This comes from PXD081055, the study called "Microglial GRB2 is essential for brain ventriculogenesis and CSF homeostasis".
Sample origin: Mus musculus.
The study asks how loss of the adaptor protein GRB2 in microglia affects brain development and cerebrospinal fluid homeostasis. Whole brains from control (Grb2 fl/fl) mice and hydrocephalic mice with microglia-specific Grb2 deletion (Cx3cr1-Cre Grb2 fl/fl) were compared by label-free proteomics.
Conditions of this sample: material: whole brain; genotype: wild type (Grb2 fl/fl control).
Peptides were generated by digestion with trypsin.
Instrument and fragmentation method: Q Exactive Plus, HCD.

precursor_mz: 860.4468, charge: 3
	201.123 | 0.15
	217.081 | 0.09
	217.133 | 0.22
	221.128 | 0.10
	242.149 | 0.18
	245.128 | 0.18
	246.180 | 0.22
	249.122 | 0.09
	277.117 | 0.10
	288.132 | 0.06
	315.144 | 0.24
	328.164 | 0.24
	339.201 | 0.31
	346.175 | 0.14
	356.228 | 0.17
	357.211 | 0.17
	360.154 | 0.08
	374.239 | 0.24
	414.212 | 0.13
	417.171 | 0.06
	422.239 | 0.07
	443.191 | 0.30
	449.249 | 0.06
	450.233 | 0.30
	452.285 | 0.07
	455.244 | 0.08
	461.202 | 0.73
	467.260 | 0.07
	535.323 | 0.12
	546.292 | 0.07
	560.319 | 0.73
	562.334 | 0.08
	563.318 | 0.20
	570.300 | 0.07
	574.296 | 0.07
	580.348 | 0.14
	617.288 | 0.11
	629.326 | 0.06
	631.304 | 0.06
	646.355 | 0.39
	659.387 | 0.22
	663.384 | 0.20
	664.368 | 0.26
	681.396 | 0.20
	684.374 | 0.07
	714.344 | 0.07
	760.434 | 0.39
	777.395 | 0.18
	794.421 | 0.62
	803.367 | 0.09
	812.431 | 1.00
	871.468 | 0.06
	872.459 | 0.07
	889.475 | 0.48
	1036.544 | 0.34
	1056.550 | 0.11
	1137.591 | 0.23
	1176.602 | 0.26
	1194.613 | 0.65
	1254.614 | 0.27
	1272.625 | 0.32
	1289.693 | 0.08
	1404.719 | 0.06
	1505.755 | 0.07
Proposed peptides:
1. QPIQITMPFTDIGTFETVWQVK - high, 99%
Modifications: none
Elemental formula: C120H183N27O34S
Precursor mass error: +1.7 ppm
Matched intensity: 85%
Cleavages seen: 16 of 21
Organism: Mus musculus
Observed mass: 2578.319 Da
Marked peaks: 201.12 is internal-TV, 217.08 is internal-TD, 217.13 is internal-PF-CO, 221.13 is internal-FT-CO, 242.15 is internal-IQ, 245.13 is internal-PF, 246.18 is y2, 249.12 is internal-FT, 277.12 is internal-FE, 315.14 is internal-WQ, 328.16 is internal-PFT-H2O, 339.20 is b3, 346.18 is internal-PFT, 356.23 is y3-H2O, 357.21 is y3-NH3, 374.24 is y3, 414.21 is internal-VWQ, 449.25 is b4-H2O, 450.23 is b4-NH3, 452.29 is internal-PIQI, 461.20 is internal-PFTD, 467.26 is b4, 560.32 is y4, 562.33 is b5-H2O, 563.32 is b5-NH3, 580.35 is b5, 631.30 is internal-PFTDIG, 659.39 is y5, 663.38 is b6-H2O, 664.37 is b6-NH3, 681.40 is b6, 684.37 is internal-PIQITM, 760.43 is y6, 794.42 is b7-H2O, 812.43 is b7, 871.47 is y7-H2O, 889.48 is y7, 1036.54 is y8, 1056.55 is b9, 1137.59 is y9, 1176.60 is y10-H2O, 1194.61 is y10, 1254.61 is b11-H2O, 1272.63 is b11, 1289.69 is y11-H2O, 1404.72 is y12-H2O, 1505.76 is y13-H2O